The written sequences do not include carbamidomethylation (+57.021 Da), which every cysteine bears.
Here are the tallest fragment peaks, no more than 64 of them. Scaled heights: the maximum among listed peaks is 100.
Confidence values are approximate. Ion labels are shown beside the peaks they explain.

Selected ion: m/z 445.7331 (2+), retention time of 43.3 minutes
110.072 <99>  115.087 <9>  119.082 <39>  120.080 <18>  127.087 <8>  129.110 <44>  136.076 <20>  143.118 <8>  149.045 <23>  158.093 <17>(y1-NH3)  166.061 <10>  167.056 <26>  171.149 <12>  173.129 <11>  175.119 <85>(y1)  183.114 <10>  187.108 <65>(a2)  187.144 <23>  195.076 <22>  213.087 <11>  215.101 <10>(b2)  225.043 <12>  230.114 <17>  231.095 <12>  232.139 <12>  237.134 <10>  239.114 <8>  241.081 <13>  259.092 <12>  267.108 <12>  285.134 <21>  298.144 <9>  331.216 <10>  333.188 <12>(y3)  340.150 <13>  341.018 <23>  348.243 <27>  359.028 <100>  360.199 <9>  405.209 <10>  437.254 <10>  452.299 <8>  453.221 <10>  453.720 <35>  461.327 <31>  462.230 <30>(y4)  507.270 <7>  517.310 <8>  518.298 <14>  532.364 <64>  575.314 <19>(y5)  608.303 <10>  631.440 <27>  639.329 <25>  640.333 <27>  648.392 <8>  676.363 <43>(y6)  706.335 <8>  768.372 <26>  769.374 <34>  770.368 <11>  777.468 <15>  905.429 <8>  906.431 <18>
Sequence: DVTLEASR, 99%
Elemental formula: C36H63N11O15
Explained intensity: 20%
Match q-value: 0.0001
Measured neutral mass: 889.452 Da
Order taken from the database: D1-V2, A6-S7

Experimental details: The sample was obtained from Homo sapiens. Experimental condition: material: brain tissue, entorhinal cortex; clinical group: Alzheimer's disease (Braak stage III-IV); extract: NAS-d3 chemical acetylation, unenriched peptides (global proteome and acetylome). Proteolysis was carried out with trypsin. The instrument in this experiment was Q Exactive HF; ions were fragmented by HCD.